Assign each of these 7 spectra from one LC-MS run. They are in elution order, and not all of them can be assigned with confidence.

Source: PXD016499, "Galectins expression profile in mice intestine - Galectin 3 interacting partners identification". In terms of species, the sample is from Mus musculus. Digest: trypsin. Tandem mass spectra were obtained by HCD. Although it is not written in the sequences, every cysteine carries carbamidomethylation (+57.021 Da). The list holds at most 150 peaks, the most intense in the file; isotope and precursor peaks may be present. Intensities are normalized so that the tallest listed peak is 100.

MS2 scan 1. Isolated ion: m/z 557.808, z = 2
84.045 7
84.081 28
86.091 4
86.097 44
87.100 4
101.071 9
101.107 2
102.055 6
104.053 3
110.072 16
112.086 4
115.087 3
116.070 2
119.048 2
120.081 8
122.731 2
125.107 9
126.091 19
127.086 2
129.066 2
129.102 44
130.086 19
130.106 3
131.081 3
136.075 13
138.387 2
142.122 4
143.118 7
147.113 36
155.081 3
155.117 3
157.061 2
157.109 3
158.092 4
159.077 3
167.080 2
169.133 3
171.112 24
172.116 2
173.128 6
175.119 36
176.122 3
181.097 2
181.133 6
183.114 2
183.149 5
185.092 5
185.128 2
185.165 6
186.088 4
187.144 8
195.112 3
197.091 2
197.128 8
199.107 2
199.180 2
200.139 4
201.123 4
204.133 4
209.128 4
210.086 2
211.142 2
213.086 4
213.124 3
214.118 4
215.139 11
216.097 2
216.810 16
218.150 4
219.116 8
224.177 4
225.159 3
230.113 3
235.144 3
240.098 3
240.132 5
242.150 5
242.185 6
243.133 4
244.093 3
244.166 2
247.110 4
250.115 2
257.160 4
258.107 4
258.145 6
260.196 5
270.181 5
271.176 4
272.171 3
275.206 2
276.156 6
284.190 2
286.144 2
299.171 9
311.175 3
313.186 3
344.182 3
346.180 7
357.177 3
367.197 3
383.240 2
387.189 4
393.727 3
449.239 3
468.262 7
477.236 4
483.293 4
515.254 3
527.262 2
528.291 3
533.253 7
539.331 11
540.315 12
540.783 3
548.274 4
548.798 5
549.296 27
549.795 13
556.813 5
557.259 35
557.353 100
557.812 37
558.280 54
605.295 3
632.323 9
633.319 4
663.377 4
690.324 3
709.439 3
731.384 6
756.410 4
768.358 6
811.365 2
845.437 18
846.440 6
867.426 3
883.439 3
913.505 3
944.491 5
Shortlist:
1. [+42.0106]-KVNVVEQEK (prob. 85%)
Precursor neutral mass: 1113.601 Da
Fragment annotation: 84.045: E-H2O immonium, 84.081: K-NH3 immonium, 101.071: Q immonium, 101.107: K immonium, 102.055: E immonium, 129.102: y1-H2O, 130.086: y1-NH3, 130.106: y1-H2O+i, 143.118: a1, 147.113: y1, 171.112: b1, 172.116: b1+i, 242.150: b4^2, 242.185: a2, 258.145: y2-H2O, 270.181: b2, 276.156: y2, 313.186: internal-VNV, 357.177: internal-VEQ, 367.197: b3-NH3, 387.189: y3-NH3, 483.293: b4, 533.253: y4, 548.798: prec-H2O^2, 549.296: prec-NH3^2, 549.795: prec-NH3^2+i, 632.323: y5, 731.384: y6, 845.437: y7, 846.440: y7+i, 944.491: y8

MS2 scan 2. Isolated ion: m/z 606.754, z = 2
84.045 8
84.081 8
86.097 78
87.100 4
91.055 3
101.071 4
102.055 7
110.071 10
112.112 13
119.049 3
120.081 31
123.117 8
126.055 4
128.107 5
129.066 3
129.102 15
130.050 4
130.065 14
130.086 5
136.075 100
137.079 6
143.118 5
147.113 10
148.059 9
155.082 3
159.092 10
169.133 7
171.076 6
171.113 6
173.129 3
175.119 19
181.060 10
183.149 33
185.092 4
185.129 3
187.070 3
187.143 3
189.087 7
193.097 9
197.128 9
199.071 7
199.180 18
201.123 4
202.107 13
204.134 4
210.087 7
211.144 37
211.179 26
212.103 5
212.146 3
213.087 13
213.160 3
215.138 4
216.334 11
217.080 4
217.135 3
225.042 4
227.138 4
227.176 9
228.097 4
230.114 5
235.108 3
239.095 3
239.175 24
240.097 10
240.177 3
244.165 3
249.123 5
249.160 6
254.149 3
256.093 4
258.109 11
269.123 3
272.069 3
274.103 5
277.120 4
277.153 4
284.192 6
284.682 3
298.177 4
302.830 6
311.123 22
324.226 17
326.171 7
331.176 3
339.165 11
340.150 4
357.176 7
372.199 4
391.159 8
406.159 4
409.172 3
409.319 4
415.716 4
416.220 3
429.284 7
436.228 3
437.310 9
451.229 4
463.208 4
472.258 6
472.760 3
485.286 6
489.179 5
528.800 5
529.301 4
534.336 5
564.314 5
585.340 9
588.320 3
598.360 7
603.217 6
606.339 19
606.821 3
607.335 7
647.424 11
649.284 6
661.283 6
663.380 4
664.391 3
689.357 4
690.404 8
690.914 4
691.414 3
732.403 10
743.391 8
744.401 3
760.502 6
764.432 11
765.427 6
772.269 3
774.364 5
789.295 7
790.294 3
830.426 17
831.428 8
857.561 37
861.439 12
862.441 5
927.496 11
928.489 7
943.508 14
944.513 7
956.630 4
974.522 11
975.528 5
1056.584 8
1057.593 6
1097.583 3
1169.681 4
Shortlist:
1. [+42.0106]-SCAQNWIYE (prob. 45%)
Precursor neutral mass: 1211.493 Da
Fragment annotation: 84.045: E-H2O immonium, 86.097: L/I immonium, 87.100: L/I immonium+i, 101.071: Q immonium, 102.055: a1, 130.050: b1, 136.075: Y immonium, 137.079: Y immonium+i, 148.059: y1, 159.092: W immonium, 272.069: b2-H2O, 311.123: y2, 489.179: b4, 603.217: b5, 772.269: b6-NH3, 789.295: b6, 790.294: b6+i

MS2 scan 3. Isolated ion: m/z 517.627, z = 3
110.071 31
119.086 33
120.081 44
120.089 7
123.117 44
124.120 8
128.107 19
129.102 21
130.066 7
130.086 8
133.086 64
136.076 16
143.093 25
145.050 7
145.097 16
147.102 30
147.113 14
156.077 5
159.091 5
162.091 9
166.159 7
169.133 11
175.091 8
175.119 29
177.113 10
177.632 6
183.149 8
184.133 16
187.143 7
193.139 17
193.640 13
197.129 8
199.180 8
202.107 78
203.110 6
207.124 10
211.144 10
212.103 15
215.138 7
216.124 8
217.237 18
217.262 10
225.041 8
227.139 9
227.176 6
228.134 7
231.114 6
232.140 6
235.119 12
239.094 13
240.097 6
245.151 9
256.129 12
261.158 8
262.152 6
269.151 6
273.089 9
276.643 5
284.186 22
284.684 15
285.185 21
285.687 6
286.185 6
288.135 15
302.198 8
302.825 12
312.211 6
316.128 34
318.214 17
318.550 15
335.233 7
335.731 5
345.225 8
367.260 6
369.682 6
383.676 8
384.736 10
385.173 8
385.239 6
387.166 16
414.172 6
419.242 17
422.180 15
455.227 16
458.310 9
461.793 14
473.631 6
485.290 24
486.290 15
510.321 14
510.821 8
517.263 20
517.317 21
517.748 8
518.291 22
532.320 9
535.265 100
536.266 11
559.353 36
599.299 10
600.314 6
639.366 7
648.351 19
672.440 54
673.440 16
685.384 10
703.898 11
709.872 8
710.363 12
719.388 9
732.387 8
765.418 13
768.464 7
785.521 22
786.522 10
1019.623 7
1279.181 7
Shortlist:
1. [+26.0157]-TQEFPHILTLIGR (prob. 85%)
Precursor neutral mass: 1549.859 Da
Fragment annotation: 110.071: H immonium, 120.081: F immonium, 175.119: y1, 228.134: a2, 232.140: y2, 256.129: b2, 345.225: y3, 383.676: b6^2, 385.173: b3, 458.310: y4, 461.793: y8^2, 510.321: y9^2, 510.821: y9^2+i, 559.353: y5, 639.366: y11-H2O^2, 672.440: y6, 673.440: y6+i, 703.898: y12-NH3^2, 785.521: y7, 786.522: y7+i, 1019.623: y9

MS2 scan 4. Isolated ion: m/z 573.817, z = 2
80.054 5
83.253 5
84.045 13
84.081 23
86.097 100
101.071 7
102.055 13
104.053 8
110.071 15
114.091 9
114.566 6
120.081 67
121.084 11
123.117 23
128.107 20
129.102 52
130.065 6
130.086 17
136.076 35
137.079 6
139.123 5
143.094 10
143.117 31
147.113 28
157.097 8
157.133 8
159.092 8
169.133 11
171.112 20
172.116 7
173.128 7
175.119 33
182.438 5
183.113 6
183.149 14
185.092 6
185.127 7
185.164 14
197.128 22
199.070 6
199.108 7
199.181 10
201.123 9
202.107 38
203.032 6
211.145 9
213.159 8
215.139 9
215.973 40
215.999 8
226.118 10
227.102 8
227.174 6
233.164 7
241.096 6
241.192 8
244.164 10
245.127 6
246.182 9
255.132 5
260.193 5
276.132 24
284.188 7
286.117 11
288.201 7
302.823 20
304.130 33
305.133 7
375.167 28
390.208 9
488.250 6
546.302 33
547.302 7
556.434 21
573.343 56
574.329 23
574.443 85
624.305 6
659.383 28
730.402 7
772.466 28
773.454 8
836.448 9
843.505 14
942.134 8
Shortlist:
1. [+42.0106]-NFALLGVGTGR (prob. 80%)
Precursor neutral mass: 1145.619 Da
Fragment annotation: 86.097: L/I immonium, 120.081: F immonium, 121.084: F immonium+i, 175.119: y1, 276.132: a2, 286.117: b2-H2O, 304.130: b2, 305.133: b2+i, 375.167: b3, 390.208: y4, 488.250: b4, 546.302: y6, 547.302: y6+i, 659.383: y7, 772.466: y8, 843.505: y9

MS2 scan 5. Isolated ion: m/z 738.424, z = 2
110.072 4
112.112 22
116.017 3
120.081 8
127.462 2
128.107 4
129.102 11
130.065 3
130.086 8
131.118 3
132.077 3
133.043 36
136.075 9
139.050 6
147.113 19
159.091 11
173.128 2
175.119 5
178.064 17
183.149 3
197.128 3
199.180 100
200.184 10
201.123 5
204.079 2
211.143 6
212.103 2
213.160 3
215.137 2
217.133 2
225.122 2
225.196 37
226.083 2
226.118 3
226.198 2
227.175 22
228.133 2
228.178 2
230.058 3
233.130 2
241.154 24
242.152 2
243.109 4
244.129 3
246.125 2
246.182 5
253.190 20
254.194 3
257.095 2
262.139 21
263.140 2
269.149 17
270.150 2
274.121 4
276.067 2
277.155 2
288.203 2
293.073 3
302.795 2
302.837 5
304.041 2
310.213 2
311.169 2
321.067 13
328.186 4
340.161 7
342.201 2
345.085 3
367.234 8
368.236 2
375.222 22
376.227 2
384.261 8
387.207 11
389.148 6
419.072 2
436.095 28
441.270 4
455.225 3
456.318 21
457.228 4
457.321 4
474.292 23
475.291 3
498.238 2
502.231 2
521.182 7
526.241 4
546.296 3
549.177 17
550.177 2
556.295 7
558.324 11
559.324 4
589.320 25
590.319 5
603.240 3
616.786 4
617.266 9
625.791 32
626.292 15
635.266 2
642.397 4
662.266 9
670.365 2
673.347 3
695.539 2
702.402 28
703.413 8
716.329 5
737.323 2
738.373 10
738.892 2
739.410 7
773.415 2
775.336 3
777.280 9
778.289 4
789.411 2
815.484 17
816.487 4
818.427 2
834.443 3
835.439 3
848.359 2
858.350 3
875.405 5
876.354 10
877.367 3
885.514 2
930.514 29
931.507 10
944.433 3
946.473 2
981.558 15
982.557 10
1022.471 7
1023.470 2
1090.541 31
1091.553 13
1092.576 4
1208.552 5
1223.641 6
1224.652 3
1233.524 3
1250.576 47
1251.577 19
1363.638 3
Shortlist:
1. [+26.0157]-LLNQPNQWPLVK (prob. 75%)
Precursor neutral mass: 1474.833 Da
Fragment annotation: 112.112: a1, 129.102: y1-H2O, 130.086: y1-NH3, 147.113: y1, 159.091: W immonium, 225.196: a2, 226.198: a2+i, 246.182: y2, 253.190: b2, 254.194: b2+i, 367.234: b3, 368.236: b3+i, 456.318: y4, 457.321: y4+i, 642.397: y5, 834.443: b7, 835.439: b7+i, 981.558: y8, 982.557: y8+i, 1092.576: y9-NH3, 1223.641: y10, 1224.652: y10+i

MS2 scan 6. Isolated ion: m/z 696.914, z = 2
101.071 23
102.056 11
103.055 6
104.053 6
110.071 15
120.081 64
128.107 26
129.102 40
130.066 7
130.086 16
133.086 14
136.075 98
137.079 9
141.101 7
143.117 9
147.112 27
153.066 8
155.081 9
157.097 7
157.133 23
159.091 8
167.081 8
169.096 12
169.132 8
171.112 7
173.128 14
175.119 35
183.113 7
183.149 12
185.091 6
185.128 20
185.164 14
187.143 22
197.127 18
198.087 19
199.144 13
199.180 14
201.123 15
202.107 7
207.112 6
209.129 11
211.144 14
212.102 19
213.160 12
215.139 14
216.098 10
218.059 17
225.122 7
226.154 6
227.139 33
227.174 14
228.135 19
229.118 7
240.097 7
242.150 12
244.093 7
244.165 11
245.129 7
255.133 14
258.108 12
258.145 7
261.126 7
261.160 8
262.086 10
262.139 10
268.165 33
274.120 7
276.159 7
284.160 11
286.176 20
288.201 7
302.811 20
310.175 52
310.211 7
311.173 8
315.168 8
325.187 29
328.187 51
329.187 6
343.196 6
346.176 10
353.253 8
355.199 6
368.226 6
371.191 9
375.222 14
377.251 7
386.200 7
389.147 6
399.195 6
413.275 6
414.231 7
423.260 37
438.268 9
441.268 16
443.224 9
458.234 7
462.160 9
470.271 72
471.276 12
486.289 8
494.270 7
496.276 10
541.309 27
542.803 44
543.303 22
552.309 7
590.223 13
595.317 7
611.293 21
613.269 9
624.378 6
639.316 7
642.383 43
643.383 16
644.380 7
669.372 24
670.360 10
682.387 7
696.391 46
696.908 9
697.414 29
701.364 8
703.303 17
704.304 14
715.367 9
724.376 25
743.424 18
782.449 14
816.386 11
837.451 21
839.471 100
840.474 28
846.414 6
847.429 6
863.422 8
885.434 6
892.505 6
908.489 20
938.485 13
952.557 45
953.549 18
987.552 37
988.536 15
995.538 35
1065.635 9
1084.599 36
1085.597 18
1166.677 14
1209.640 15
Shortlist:
1. [+42.0106]-LATLLGLQAPPTR (prob. 85%)
Precursor neutral mass: 1391.813 Da
Fragment annotation: 101.071: Q immonium, 128.107: a1, 175.119: y1, 199.144: a2, 209.129: b2-H2O, 227.139: b2, 268.165: internal-ATL-H2O, 286.176: internal-ATL, 310.175: b3-H2O, 328.187: b3, 329.187: b3+i, 413.275: a4, 423.260: b4-H2O, 441.268: b4, 470.271: y4, 471.276: y4+i, 541.309: y5, 669.372: y6, 696.908: prec^2, 782.449: y7, 839.471: y8, 840.474: y8+i, 952.557: y9, 1065.635: y10, 1166.677: y11

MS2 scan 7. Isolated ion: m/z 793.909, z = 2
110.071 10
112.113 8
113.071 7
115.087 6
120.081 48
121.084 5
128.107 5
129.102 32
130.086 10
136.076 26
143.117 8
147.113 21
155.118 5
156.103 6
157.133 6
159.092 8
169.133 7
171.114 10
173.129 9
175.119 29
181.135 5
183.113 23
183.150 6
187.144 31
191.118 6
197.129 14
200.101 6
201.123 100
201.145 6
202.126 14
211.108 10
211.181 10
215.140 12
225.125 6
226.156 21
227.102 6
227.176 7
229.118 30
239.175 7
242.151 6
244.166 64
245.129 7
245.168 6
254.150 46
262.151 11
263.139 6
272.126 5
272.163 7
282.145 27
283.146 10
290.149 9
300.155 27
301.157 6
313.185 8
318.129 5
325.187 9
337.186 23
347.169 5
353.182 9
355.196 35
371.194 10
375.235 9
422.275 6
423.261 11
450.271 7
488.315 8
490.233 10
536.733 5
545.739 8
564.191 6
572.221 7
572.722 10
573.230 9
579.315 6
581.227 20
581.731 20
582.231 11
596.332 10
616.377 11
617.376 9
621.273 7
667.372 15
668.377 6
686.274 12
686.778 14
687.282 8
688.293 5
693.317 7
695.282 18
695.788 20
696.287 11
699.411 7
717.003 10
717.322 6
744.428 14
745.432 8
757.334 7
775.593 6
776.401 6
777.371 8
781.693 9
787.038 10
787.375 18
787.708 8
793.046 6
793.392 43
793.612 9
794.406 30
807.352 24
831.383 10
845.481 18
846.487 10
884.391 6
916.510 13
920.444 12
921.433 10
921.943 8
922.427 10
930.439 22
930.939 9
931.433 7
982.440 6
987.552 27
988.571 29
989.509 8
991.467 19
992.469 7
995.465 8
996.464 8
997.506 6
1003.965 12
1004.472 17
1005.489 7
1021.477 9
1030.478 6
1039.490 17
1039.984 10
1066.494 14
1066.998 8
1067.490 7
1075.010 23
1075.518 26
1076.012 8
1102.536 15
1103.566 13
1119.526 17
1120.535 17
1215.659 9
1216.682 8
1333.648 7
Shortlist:
1. [+26.0157]-INTLQAIWMMDPK (prob. 90%)
Precursor neutral mass: 1585.803 Da
Fragment annotation: 112.113: a1, 129.102: y1-H2O, 130.086: y1-NH3, 147.113: y1, 159.092: W immonium, 226.156: a2, 244.166: y2, 245.168: y2+i, 254.150: b2, 313.185: internal-LQA, 337.186: b3-H2O, 355.196: b3, 450.271: b4-H2O, 490.233: y4, 564.191: internal-WMMD, 579.315: b5-NH3, 596.332: b5, 621.273: y5, 667.372: b6, 668.377: b6+i, 807.352: y6, 920.444: y7, 991.467: y8, 992.469: y8+i, 1119.526: y9, 1120.535: y9+i, 1333.648: y11